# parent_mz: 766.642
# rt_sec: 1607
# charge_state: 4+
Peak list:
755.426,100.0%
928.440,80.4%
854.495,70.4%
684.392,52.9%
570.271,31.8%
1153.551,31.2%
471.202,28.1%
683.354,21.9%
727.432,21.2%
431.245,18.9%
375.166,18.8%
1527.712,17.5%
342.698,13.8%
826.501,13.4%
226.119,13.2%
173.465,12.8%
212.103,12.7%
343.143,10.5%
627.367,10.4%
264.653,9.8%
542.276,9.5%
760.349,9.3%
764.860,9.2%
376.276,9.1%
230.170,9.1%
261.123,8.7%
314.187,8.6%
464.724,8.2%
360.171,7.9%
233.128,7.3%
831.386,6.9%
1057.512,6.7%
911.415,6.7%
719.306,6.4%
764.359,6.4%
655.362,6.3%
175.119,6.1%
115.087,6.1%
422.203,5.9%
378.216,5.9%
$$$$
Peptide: (+229.16)-SGGPVGAVPGGMQVIPYNPQPAGGHYGNR (0.90)
Modified residues: a TMT 6/10/11-plex tag on the N-terminus
Formula: C132[13C]4H208N39[15N]O39S
Theoretical neutral mass: 3062.5348 Da
Intensity explained: 82%
Bonds covered: 11 of 28
Protein's organism: Chaetomium thermophilum
Precursor neutral mass: 3062.539 Da
Interpreted peaks: 175.119 = y1 | 212.103 = internal NP | 226.119 = internal PQ | 230.170 = intact tag | 233.128 = internal PY-CO | 261.123 = internal PY | 343.143 = internal PGGM | 375.166 = internal PYN | 431.245 = b3 | 464.724 = y9 2+ | 471.202 = internal PGGMQ | 570.271 = internal PGGMQV | 627.367 = b5 | 684.392 = b6 | 727.432 = a7 | 755.426 = b7 | 760.349 = y7 | 764.359 = y14 2+ | 764.860 = y14 2+ isotope | 826.501 = a8 | 831.386 = y8 | 854.495 = b8 | 911.415 = y9-NH3 | 928.440 = y9 | 1153.551 = y11 | 1527.712 = y14

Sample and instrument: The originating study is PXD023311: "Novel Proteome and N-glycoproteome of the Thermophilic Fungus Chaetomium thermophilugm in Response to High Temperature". The sample material stems from Thermochaetoides thermophila. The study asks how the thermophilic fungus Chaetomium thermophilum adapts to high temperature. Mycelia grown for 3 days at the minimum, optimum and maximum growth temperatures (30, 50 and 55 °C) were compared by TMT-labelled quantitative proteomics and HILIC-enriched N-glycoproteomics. The sample: strain: CGMCC 3.17990; material: mycelium; medium: CCM medium; time: 3 days growth; temperature: 30, 50 and 55 °C mixed in one TMT set; fraction: 2. For digestion, trypsin was used. Acquisition: HCD on Q Exactive Plus.